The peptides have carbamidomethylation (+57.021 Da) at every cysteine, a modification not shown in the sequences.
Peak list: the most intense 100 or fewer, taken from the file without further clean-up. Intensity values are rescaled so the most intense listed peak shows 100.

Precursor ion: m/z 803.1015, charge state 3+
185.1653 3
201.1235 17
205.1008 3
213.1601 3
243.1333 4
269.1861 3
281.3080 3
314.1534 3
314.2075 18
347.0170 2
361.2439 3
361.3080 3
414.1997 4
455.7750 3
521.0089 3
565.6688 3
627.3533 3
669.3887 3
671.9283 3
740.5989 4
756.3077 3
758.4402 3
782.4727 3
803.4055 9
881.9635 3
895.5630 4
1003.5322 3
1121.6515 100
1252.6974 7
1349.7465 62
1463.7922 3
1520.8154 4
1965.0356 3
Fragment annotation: y5 669.3887 | y6 +L 782.4727 | y7 +L 895.5630 | y9 +PE 1121.6515 | y10 +M 1252.6974 | y11 +P 1349.7465 | y12 +N 1463.7922 | y13 +G 1520.8154 | y15++ +LE 881.9635 | b2 +SI 201.1235 | b3 +L 314.2075 | b7 758.4402 | b6-H2O 627.3533 | LV-CO internal 185.1653 | LV internal 213.1601 | LE internal 243.1333 | LEGN internal 414.1997
Proposed peptide: SILVTMLEGNPMPELLMHIIR
P(correct): 0.99
Close rivals: -
PTMs: none; Monoisotopic mass: 2406.2837 Da; Bond coverage: 12 of 20; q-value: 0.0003; Source protein: Coatomer subunit beta (SEC26, P41810); Residues: 46-66; Protein's organism: Saccharomyces cerevisiae; Neutral mass: 2406.283 Da

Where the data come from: The material is from Saccharomyces cerevisiae. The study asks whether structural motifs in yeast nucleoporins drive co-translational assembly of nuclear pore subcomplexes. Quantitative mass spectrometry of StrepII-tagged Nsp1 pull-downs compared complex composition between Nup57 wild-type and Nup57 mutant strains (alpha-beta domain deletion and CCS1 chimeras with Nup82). The sample: material: affinity pull-down eluate. The protease used was trypsin. The measurements were made on Orbitrap Fusion Lumos. Processing: isotope clusters collapsed and converted to charge 1; other peaks left as measured.